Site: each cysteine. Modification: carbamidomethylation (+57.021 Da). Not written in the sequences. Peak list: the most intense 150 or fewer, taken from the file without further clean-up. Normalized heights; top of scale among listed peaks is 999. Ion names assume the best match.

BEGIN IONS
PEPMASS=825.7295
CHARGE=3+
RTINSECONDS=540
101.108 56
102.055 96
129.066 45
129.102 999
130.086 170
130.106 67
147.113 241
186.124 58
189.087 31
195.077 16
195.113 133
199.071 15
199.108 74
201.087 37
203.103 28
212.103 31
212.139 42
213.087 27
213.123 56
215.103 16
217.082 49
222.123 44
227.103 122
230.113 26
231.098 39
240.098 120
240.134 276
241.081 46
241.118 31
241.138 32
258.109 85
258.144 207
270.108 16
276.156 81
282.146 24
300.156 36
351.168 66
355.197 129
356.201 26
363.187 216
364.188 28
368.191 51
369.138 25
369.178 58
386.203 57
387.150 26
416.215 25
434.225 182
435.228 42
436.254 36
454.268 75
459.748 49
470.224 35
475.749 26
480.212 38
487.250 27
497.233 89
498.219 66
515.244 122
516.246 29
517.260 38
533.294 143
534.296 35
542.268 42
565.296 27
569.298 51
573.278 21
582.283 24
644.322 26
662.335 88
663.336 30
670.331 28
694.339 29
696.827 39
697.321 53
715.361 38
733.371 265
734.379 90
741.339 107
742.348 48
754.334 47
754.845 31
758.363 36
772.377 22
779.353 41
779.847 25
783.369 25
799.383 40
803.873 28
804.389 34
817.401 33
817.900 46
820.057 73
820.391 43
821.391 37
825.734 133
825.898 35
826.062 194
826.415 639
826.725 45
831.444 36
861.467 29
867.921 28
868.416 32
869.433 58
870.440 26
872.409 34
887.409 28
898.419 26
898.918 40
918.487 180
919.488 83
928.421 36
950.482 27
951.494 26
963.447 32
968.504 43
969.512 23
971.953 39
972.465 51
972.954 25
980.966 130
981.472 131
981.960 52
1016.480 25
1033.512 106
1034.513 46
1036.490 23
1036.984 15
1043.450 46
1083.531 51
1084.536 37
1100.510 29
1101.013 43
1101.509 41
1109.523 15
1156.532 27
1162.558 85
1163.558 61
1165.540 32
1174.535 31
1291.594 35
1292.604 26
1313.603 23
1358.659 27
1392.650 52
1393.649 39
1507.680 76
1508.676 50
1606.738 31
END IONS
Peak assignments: a(1)+ 101.108, immonium E 102.055, y(1)-H2O+ 129.102, y(1)-NH3+ 130.086, y(1)-H2O+ 13C 130.106, y(1)+ 147.113, internal GK 186.124, internal DT-CO 189.087, internal DT-H2O 199.071, internal EP-CO 199.108, internal AE 201.087, internal TE-CO 203.103, internal TE-H2O 213.087, internal VD 215.103, internal DT 217.082, internal EP 227.103, internal EQ-CO 230.113, internal TE 231.098, internal EQ-H2O 240.098, b(2)-H2O+ 240.134, b(2)-NH3+ 241.118, b(2)-H2O+ 13C 241.138, internal EQ 258.109, b(2)+ 258.144, y(2)+ 276.156, internal AEV-H2O 282.146, internal AEV 300.156, internal PEK 355.197, internal PEK 13C 356.201, y(3)+ 363.187, y(3)+ 13C 364.188, b(3)-H2O+ 368.191, internal EQE-H2O 369.138, b(3)-NH3+ 369.178, b(3)+ 386.203, internal EQE 387.150, y(4)-H2O+ 416.215, y(4)+ 434.225, y(4)+ 13C 435.228, internal PEKV 454.268, y(9)++ 459.748, b(8)-H2O++ 475.749, a(4)+ 487.250, b(4)-H2O+ 497.233, b(4)-NH3+ 498.219, b(4)+ 515.244, b(4)+ 13C 516.246, y(10)++ 517.260, y(5)+ 533.294, y(5)+ 13C 534.296, b(9)++ 542.268, y(6)-H2O+ 644.322, y(6)+ 662.335, y(6)+ 13C 663.336, y(13)++ 696.827, y(7)-H2O+ 715.361, y(7)+ 733.371, y(7)+ 13C 734.379, b(6)+ 741.339, b(6)+ 13C 742.348, y(14)++ 754.334, b(13)++ 779.353, y(15)++ 803.873, p-NH3+++ 820.057, p-NH3+++ 13C 820.391, p+++ 825.734, p+++ 13C 826.062, y(8)+ 861.467, y(16)++ 867.921, y(16)++ 13C 868.416, b(7)+ 869.433, b(7)+ 13C 870.440, b(16)-H2O++ 898.419, b(16)-NH3++ 898.918, y(9)+ 918.487, y(9)+ 13C 919.488, b(8)-H2O+ 950.482, b(8)-H2O+ 13C 951.494, b(8)+ 968.504, b(8)+ 13C 969.512, b(17)++ 971.953, y(18)++ 980.966, y(18)++ 13C 981.472, y(10)-NH3+ 1016.480, y(10)+ 1033.512, y(10)+ 13C 1034.513, y(19)-H2O++ 1036.490, y(19)-H2O++ 13C 1036.984, b(9)+ 1083.531, b(9)+ 13C 1084.536, b(20)++ 1100.510, y(20)-NH3++ 1101.013, y(20)-NH3++ 13C 1101.509, y(20)++ 1109.523, b(21)-NH3++ 1156.532, y(11)+ 1162.558, y(11)+ 13C 1163.558, y(21)-NH3++ 1165.540, y(12)+ 1291.594, y(12)+ 13C 1292.604, b(11)+ 1313.603, y(13)+ 1392.650, y(13)+ 13C 1393.649, y(14)+ 1507.680, y(14)+ 13C 1508.676, y(15)+ 1606.738
Suggested sequence: KEQEPEKVDTEEDGKAEVASEK
Assignment confidence: firm
Other contenders: none
Formula: C102H167N27O44 | Matched intensity: 77% | Backbone bonds with an ion: 19 of 21 | Protein match: A-kinase anchor protein 12 (AKAP12, Q02952) | Species: Homo sapiens

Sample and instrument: The biological source of the sample is Homo sapiens. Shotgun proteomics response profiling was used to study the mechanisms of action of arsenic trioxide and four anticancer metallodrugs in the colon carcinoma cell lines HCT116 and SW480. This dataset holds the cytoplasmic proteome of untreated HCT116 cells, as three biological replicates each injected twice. The sample: strain: HCT116; material: cultured cells; extract: cytoplasmic fraction; treatment: untreated; method: shotgun LC-MS/MS, Q Exactive. The peptides come from proteins digested with trypsin. Fragmentation by HCD.